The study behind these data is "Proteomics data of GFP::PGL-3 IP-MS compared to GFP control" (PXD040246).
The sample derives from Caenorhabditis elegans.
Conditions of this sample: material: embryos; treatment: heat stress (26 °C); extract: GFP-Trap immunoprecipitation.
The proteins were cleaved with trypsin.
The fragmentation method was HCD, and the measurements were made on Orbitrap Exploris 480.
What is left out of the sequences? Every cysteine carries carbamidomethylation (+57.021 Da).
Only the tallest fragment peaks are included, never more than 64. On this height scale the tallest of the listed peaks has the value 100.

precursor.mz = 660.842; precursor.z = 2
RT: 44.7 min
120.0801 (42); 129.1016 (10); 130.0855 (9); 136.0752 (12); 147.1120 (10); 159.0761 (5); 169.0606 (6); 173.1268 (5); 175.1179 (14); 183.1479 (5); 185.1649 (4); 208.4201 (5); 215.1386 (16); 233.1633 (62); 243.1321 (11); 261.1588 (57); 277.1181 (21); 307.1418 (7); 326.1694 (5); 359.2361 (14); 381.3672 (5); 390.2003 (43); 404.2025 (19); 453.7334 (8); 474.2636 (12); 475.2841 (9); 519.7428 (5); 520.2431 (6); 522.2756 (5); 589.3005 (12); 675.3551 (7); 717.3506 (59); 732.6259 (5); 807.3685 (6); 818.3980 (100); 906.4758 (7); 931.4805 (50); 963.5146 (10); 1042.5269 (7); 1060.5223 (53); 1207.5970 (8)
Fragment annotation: y1+ +R at 175.12, y3+ +AI at 359.24, y4+ +D at 474.26, y7+ +GAD at 717.35, y8+ +T at 818.40, y9+ +I at 931.48, y10+ +E at 1060.52, y11+ +F at 1207.60, b2+ +LF at 261.16, b3+ +E at 390.20, a2+ at 233.16, internal TG at 159.08, internal IT at 215.14, internal EI at 243.13, internal FE at 277.12, imm. F at 120.08
Ranked matches:
- LFEITGADDAIR | 99%
PTMs: none | Monoisotopic mass: 1319.6721 Da | Organism: Caenorhabditis elegans | Measured neutral mass: 1319.669 Da | Order not shown by the fragments: G6-D8, A10-I11